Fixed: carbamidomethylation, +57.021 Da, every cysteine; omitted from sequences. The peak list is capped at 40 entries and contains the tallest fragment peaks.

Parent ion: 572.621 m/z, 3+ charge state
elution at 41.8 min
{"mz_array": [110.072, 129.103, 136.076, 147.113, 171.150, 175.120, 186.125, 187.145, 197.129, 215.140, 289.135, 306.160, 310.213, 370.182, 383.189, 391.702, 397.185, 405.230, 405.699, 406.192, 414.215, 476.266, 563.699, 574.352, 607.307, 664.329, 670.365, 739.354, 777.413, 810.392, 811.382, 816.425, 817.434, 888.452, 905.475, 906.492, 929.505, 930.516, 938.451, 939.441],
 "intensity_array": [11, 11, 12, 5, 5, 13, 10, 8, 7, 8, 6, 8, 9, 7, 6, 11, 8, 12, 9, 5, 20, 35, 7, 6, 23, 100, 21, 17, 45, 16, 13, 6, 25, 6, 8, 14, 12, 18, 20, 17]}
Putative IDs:
  LYHPNNAQLGMAVMR isolated at M+1: 0.85
Cleavages seen: 10 of 14
Organism: Homo sapiens
Precursor neutral mass: 1714.841 Da (M+1 peak)
Stretches of unproven order: L1-H3, P4-N6
Annotated peaks:
m/z 110.072: imm. H
m/z 136.076: imm. Y
m/z 175.120: y1
m/z 289.135: y2-NH3
m/z 306.160: y2
m/z 370.182: b6++
m/z 397.185: b7-NH3++
m/z 405.230: y3
m/z 405.699: b7++
m/z 414.215: b3
m/z 476.266: y4
m/z 607.307: y5
m/z 664.329: y6
m/z 739.354: b6
m/z 777.413: y7
m/z 810.392: b7
m/z 888.452: y8-NH3
m/z 905.475: y8
m/z 938.451: b8

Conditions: Origin (species): Homo sapiens. The proteins were cleaved with trypsin. Fragmentation: HCD.